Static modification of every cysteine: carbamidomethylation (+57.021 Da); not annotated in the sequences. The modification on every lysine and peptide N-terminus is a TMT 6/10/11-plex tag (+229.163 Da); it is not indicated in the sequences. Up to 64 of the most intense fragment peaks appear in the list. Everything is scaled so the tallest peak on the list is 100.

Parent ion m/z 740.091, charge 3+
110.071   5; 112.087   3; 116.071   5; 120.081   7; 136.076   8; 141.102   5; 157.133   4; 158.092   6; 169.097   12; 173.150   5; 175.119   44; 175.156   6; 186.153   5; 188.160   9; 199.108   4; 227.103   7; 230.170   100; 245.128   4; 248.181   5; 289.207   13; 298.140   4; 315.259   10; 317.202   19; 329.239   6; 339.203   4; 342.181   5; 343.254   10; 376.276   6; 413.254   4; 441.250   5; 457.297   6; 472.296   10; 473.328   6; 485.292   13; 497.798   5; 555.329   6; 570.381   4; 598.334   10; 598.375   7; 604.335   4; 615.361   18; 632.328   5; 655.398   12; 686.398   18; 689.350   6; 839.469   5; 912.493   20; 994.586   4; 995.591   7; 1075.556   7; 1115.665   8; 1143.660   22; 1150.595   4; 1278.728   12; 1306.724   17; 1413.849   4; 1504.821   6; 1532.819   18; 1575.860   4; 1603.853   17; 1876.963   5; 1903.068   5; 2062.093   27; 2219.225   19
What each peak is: 175.119: y1, 994.586: y6, 497.798: y6(2+), 317.202: b1, 485.292: b3, 598.375: b4, 655.398: b5, 158.092: y1-NH3, 1603.853: y12-NH3, 289.207: a1, 457.297: a3, 570.381: a4, 339.203: internal-PAIG, 112.087: immonium R-NH3, 136.076: immonium Y, 230.170: whole tag
Interpretation: SPAIGLNNLDKAYVER [0.90]
PTMs: only the fixed ones | Elemental formula: C93[13C]8H166N24[15N]2O29 | Matched intensity: 40% | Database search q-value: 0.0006 | Protein match: Ras GTPase-activating-like protein IQGAP2 (IQGAP2, Q13576) | Residues: 396-411

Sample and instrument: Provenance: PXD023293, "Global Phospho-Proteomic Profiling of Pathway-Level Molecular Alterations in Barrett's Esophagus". Organism(s): Homo sapiens. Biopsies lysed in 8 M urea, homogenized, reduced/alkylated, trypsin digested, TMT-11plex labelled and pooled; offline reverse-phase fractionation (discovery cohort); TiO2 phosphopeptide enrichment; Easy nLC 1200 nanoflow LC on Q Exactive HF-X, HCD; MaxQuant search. The sample: material: esophageal biopsy; multiplexed: Barrett's esophagus, paired adjacent normal and non-Barrett's control biopsies. Protein digestion was performed with trypsin. The instrument in this experiment was Q Exactive HF-X. Processing: isotope clusters collapsed and converted to charge 1; other peaks left as measured.